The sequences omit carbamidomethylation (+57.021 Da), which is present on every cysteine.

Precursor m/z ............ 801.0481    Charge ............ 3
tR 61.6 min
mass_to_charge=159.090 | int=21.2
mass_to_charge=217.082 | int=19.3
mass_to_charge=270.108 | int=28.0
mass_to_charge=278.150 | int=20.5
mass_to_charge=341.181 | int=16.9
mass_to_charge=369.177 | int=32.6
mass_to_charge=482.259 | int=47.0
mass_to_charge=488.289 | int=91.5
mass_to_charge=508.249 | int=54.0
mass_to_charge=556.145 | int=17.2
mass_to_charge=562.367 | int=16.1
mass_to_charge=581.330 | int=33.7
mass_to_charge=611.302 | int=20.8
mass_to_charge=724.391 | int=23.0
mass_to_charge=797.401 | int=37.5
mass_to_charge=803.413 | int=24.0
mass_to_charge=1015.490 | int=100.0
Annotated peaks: 278.150 (y2); 488.289 (y4); 803.413 (y6); 1015.490 (y8); 508.249 (y8(2+)); 611.302 (b6); 724.391 (b7); 217.082 (TD internal); 270.108 (PGD internal); 369.177 (PGDV internal); 482.259 (PGDVL internal); 581.330 (PGDVLV internal); 159.090 (immonium W)
Best match: IEPGDVLVTDMTDPDWEPIMK
Probability: 0.90
Close rivals: none close
Modified residues: none; Chemical formula: C106H165N23O36S2; Monoisotopic mass: 2400.1229 Da; Error: -0.2 ppm; Explained intensity: 85%; Cleavages seen: 6 of 20; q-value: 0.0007; Protein: Phosphoenolpyruvate synthase (ppsA, P23538); Organism: Escherichia coli

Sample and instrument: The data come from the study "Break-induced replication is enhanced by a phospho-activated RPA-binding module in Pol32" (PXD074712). Species listed for the study: Escherichia coli and Saccharomyces cerevisiae. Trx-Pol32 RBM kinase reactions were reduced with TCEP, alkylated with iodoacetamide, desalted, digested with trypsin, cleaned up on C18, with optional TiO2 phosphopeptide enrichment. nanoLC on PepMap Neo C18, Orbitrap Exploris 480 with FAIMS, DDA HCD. Experimental condition: material: recombinant Trx-Pol32 RBM (aa 248-264) fusion protein expressed in E. coli; treatment: in vitro kinase reaction with TAP-tagged Rim11. Digestion was done with trypsin. The mass spectrometer used was Orbitrap Exploris 480, with HCD as the fragmentation method.